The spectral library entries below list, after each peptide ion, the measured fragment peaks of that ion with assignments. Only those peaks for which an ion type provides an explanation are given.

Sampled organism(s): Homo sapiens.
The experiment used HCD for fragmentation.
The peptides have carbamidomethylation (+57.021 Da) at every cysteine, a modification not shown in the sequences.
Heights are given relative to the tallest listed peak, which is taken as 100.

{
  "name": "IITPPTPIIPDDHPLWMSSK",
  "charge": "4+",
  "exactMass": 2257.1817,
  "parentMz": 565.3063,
  "peakList": [[110.07,31.4,"imm H"],[129.10,27.9,"y1-H2O"],[130.09,18.8,"y1-NH3"],[147.11,20.3,"y1"],[171.11,26.0,"TP-CO internal"],[181.10,9.9,"TP-H2O internal"],[183.15,46.8,"PI-CO internal"],[199.11,22.3,"TP internal"],[199.18,63.2,"a2"],[211.14,70.8,"PI internal"],[213.09,8.0,"PD internal"],[215.14,18.2,"IT internal"],[227.18,32.2,"b2"],[234.15,10.4,"y2"],[253.09,11.6,"DH internal"],[278.15,14.7,"TPP-H2O internal"],[296.16,37.1,"TPP internal"],[321.18,19.0,"y3"],[324.23,14.6,"PII internal"],[328.11,9.0,"PDD internal"],[424.72,11.2,"y7++"],[438.20,10.6,"y11+++"],[465.17,16.5,"PDDH internal"],[506.30,13.3,"PPTPI internal"],[522.33,8.1,"b5"],[545.94,13.2,"y14+++"],[550.76,13.7,"y9++"],[605.37,11.5,"b6-H2O"],[623.37,10.2,"b6"],[638.30,14.5,"y5"],[644.33,9.9,"y17+++"],[647.80,12.0,"y11-H2O++"],[656.81,100.0,"y11++"],[713.34,25.8,"y12++"],[751.37,9.9,"y6"],[818.41,11.3,"y14++"],[818.91,13.4,"y14++ 13C"],[833.51,10.2,"b8"],[848.43,47.3,"y7"],[1312.59,26.3,"y11"]]
}
Certainty: 99%

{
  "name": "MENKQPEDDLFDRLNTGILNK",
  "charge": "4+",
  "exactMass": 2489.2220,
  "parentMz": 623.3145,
  "peakList": [[101.07,16.0,"imm Q"],[102.06,12.1,"imm E"],[104.05,97.6,"imm M"],[120.08,38.0,"imm F"],[129.10,80.8,"y1-H2O"],[130.09,11.8,"y1-NH3"],[147.11,24.0,"y1"],[199.11,9.3,"PE-CO internal"],[209.09,19.4,"PE-H2O internal"],[226.12,36.5,"QP internal"],[227.10,10.2,"PE internal"],[233.10,70.1,"a2"],[243.15,31.2,"y2-H2O"],[244.13,10.8,"y2-NH3"],[261.09,39.5,"b2"],[261.16,42.6,"y2"],[371.20,30.5,"NKQ internal"],[374.24,26.6,"y3"],[457.16,9.0,"PEDD internal"],[500.25,16.5,"ENKQ internal"],[503.23,11.8,"b4"],[514.82,9.0,"y9++"],[572.33,14.4,"y10++"],[613.27,13.1,"b5-H2O"],[614.26,9.0,"b5-NH3"],[620.65,20.1,"y16+++"],[631.29,37.1,"b5"],[645.86,51.7,"y11++"],[702.41,28.9,"y12++"],[744.05,12.8,"y19+++"],[744.39,24.3,"y19+++ 13C"],[759.92,23.6,"y13++"],[760.42,25.2,"y13++ 13C"],[787.07,12.7,"y20+++"],[817.43,43.3,"y14++"],[881.95,13.6,"y15++"],[921.96,10.3,"y16-NH3++"],[930.48,100.0,"y16++"],[985.51,10.4,"y17-H2O++"],[986.00,27.2,"y17-NH3++"],[994.50,10.4,"y17++"]]
}
Certainty: 99%

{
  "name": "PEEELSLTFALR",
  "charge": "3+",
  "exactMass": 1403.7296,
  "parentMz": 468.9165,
  "peakList": [[120.08,24.1,"imm F"],[158.09,4.5,"y1-NH3"],[173.13,8.0,"LS-CO internal"],[175.12,23.3,"y1"],[187.14,3.9,"LT-CO internal"],[199.11,12.8,"a2"],[201.12,3.8,"LS internal"],[215.14,5.7,"LT internal"],[221.13,18.9,"TF-CO internal"],[227.10,24.0,"b2"],[231.10,3.4,"EE-CO internal"],[241.08,7.3,"EE-H2O internal"],[249.12,6.8,"TF internal"],[253.66,5.9,"y4++"],[259.09,14.4,"EE internal"],[271.17,8.7,"y2-NH3"],[288.20,15.7,"y2"],[304.18,3.4,"y5++"],[342.21,4.5,"y3-NH3"],[356.14,28.2,"b3"],[359.24,60.9,"y3"],[370.12,3.8,"EEE-H2O internal"],[372.17,5.1,"EEL internal"],[388.14,5.1,"EEE internal"],[395.23,4.8,"y7-H2O++"],[457.19,4.1,"a4"],[462.91,11.9,"parent-H2O+++"],[467.18,5.0,"b4-H2O"],[485.19,44.2,"b4"],[489.28,4.4,"y4-NH3"],[506.31,95.6,"y4"],[570.27,8.9,"a5"],[589.34,3.6,"y5-H2O"],[598.27,17.3,"b5"],[607.35,100.0,"y5"],[657.30,4.0,"a6"],[667.29,23.0,"b6-H2O"],[685.30,21.2,"b6"],[702.43,10.4,"y6-H2O"],[720.44,14.5,"y6"],[780.37,3.1,"b7-H2O"],[789.46,16.9,"y7-H2O"],[807.47,7.1,"y7"],[881.42,3.9,"b8-H2O"],[902.54,4.9,"y8-H2O"]]
}
Certainty: 99%

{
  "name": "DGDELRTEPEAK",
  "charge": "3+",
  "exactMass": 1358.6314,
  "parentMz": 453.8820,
  "peakList": [[129.10,62.3,"y1-H2O"],[130.09,26.1,"y1-NH3"],[145.06,30.7,"a2"],[147.11,40.9,"y1"],[173.05,33.0,"b2"],[199.11,11.3,"EP-CO internal"],[200.14,20.5,"y2-H2O"],[203.10,9.4,"TE-CO internal"],[218.15,100.0,"y2"],[222.62,14.8,"y4++"],[227.10,27.4,"EP internal"],[231.10,7.9,"TE internal"],[245.08,7.5,"DE internal"],[270.07,8.9,"b3-H2O"],[288.08,11.3,"b3"],[298.14,18.8,"PEA internal"],[329.18,9.3,"y3-H2O"],[387.20,7.3,"RTE internal"],[415.72,18.4,"y7++"],[444.24,76.9,"y4"],[472.26,50.2,"y8++"],[500.28,14.3,"ELRT internal"],[527.78,18.8,"y9-H2O++"],[536.78,36.1,"y9++"],[594.30,33.0,"y10++"],[622.81,19.0,"y11++"],[674.33,6.8,"y6"]]
}
Certainty: 99%

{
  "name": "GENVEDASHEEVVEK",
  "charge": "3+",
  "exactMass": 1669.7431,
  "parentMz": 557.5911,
  "peakList": [[102.06,59.2,"imm E"],[110.07,38.2,"imm H"],[129.10,73.4,"y1-H2O"],[130.09,60.6,"y1-NH3"],[147.11,87.9,"y1"],[159.08,100.0,"a2"],[186.12,62.0,"NV-CO internal"],[187.07,76.9,"b2"],[201.12,33.7,"VE-CO internal"],[214.12,21.2,"NV internal"],[226.08,6.4,"EN-H2O internal"],[229.12,11.8,"VE internal"],[244.09,5.3,"EN internal"],[258.15,26.2,"y2-H2O"],[276.16,34.4,"y2"],[301.12,29.0,"b3"],[375.22,24.8,"y3"],[435.22,14.8,"y7++"],[474.29,6.4,"y4"],[478.74,5.6,"y8++"],[505.25,5.4,"y9-H2O++"],[514.26,23.5,"y9++"],[571.77,38.9,"y10++"],[627.29,44.0,"y11-H2O++"],[636.29,67.2,"y11++"],[685.82,25.4,"y12++"],[732.38,5.6,"y6"],[734.33,19.7,"y13-NH3++"],[742.85,29.5,"y13++"],[869.43,12.1,"y7"],[956.46,12.7,"y8"],[1142.52,11.4,"y10"],[1271.57,13.7,"y11"]]
}
Certainty: 99%